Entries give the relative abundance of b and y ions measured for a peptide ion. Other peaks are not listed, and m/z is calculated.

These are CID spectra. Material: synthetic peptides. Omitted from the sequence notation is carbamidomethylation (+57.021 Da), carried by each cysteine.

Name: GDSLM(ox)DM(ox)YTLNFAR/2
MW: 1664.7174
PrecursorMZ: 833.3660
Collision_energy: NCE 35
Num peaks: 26
246.156 10 y2
260.088 2 b3
373.172 2 b4
393.224 41 y3
507.267 100 y4
516.253 1 y8²⁺
520.207 11 b5
620.352 59 y5
635.234 12 b6
647.284 30 y10²⁺
703.826 45 y11²⁺
721.399 67 y6
747.342 53 y12²⁺
782.270 17 b7
804.855 6 y13²⁺
884.462 47 y7
945.333 21 b8
1031.498 27 y8
1046.380 17 b9
1146.525 71 y9
1159.465 32 b10
1273.508 25 b11
1293.560 36 y10
1406.644 1 y11
1420.576 15 b12
1491.613 12 b13

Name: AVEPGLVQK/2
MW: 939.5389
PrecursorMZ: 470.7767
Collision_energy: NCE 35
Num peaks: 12
171.113 28 b2
275.171 4 y2
300.155 25 b3
321.203 2 y6²⁺
374.240 8 y3
385.724 22 y7²⁺
544.345 2 y5
567.314 2 b6
641.398 100 y6
666.382 2 b7
770.441 41 y7
794.441 2 b8

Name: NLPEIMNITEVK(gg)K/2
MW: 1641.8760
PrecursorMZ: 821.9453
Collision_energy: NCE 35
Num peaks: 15
389.251 3 y2
488.319 3 y3
567.314 2 b5
617.362 2 y4
698.354 3 b6
708.382 100 y11²⁺
718.409 7 y5
764.924 4 y12²⁺
831.493 2 y6
925.481 2 b8
945.536 6 y7
1076.577 7 y8
1189.661 3 y9
1415.756 7 y11
1496.778 1 b12

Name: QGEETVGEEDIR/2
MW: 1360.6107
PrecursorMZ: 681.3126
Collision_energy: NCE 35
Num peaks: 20
288.203 25 y2
315.130 3 b3
403.230 4 y3
409.206 2 y7²⁺
444.173 3 b4
532.273 14 y4
545.220 8 b5
588.773 1 y10²⁺
617.283 2 y11²⁺
644.289 6 b6
661.315 6 y5
701.310 2 b7
718.337 100 y6
817.405 24 y7
830.353 2 b8
918.453 19 y8
1047.495 8 y9
1074.422 13 b10
1176.538 2 y10
1187.506 2 b11

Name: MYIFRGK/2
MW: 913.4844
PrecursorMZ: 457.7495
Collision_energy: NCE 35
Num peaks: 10
295.111 32 b2
310.698 7 y5²⁺
360.235 4 y3
392.229 18 y6²⁺
408.195 6 b3
507.304 43 y4
620.388 100 y5
711.365 3 b5
768.386 1 b6
783.451 22 y6

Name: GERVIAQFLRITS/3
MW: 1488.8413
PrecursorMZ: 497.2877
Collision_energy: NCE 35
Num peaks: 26
187.071 1 b2
207.098 3 y2
278.166 1 b5²⁺
295.187 2 y5²⁺
313.685 3 b6²⁺
320.182 1 y3
368.721 25 y6²⁺
377.714 24 b7²⁺
432.751 9 y7²⁺
442.241 4 b4
451.248 29 b8²⁺
468.269 20 y8²⁺
476.283 19 y4
507.790 6 b9²⁺
555.325 6 b5
585.841 8 b10²⁺
589.367 25 y5
626.362 8 b6
642.383 44 b11²⁺
652.396 3 y11²⁺
692.907 100 b12²⁺
716.917 4 y12²⁺
736.435 27 y6
754.421 8 b7
864.494 2 y7
901.489 2 b8